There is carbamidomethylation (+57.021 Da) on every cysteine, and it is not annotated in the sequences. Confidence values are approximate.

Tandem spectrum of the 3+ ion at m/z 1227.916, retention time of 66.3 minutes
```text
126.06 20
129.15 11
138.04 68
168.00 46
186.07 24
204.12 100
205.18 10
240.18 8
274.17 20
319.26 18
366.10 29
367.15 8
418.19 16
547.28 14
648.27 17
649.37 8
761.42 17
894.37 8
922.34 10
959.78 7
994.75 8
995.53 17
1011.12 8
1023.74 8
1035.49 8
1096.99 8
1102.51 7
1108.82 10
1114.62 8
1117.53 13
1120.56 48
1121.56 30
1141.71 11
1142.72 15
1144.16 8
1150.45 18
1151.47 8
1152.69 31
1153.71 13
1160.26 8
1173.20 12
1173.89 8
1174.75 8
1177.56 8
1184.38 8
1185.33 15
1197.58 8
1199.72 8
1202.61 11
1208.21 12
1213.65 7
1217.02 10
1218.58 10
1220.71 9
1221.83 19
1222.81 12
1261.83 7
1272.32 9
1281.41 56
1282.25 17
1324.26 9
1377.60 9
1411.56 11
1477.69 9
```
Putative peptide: GTVCFYGHLDVQPADRGDGWLTDPYVLTEVDGK with an M+1 precursor
Estimated probability: 0.75
Could also be: GTVCFYGHLDVQ[Deamidated]PADRGDGWLTDPYVLTEVDGK (0.10)
Either deamidation, or the instrument picked a heavier isotope.
Protein: Beta-Ala-His dipeptidase (CNDP1, Q96KN2); Taxon: Homo sapiens; Observed mass: 3680.726 Da (M+1 peak)
Fragment ions, assuming the first:
204.12  y2
319.26  y3
547.28  y5
274.17  y5++
648.27  y6
761.42  y7
1120.56  y10
1011.12  y18++
1152.69  y21++
1217.02  y22++
1477.69  y27++
922.34  b8
1035.49  b9
1150.45  b10
1377.60  b12
994.75  b18++
1023.74  b19++
1173.20  b21++
1281.41  b23++
1411.56  b25++
1160.26  b31+++
129.15  y1-H2O
186.07  y2-H2O
1102.51  y10-H2O
1218.58  y11-NH3
240.18  b3-H2O
894.37  a8
418.19  y4 or b4
1221.83  precursor-H2O+++
649.37  y6 isotope
1121.56  y10 isotope
1151.47  b10 isotope

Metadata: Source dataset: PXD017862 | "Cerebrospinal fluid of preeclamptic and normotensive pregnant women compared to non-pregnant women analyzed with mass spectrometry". The sample comes from Homo sapiens. Protein cleavage by trypsin. Spectra from Orbitrap Fusion Lumos, fragmentation method HCD. The fragment scans are low resolution (about ±0.5 m/z).